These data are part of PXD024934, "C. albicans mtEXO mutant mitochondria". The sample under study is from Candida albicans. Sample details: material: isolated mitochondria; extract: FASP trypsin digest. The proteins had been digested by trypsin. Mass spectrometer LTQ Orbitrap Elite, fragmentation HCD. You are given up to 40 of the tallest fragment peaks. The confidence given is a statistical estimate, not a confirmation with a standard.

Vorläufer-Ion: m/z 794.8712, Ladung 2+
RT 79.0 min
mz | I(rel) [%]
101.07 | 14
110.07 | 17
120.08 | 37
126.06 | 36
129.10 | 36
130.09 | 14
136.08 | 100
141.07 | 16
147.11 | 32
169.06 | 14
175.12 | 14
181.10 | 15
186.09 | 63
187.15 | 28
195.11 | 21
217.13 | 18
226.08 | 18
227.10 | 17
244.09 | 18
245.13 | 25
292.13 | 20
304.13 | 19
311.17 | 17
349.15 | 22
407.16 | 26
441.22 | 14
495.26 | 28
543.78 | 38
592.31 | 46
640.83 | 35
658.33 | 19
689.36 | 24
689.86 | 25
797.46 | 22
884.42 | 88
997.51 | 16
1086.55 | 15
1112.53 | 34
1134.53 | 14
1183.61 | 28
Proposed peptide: ANYQDLPEYSNFK (confident)
Mods: none
Molecular formula: C72H101N17O24
Theoretical neutral mass: 1587.7205 Da
Error: +4.6 ppm
Share of listed intensity explained: 54%
Backbone bonds with an ion: 8 of 12
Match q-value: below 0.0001
Taxon: Candida albicans
Measured neutral mass: 1587.728 Da
What each peak is:
| m/z | ion |
|---|---|
| 136.08 | imm(Y) |
| 884.42 | y7 |
| 186.09 | b2 |
| 120.08 | imm(F) |
| 129.10 | y1-18 |
| 1112.53 | y9 |
| 147.11 | y1 |
| 495.26 | y4 |
| 407.16 | YQD internal |
| 349.15 | b3 |
| 292.13 | YQ internal |
| 658.33 | y5 |
| 244.09 | QD internal |
| 227.10 | PE internal |
| 997.51 | y8 |
| 169.06 | b2-17 |
| 101.07 | imm(Q) |
| 130.09 | y1-17 |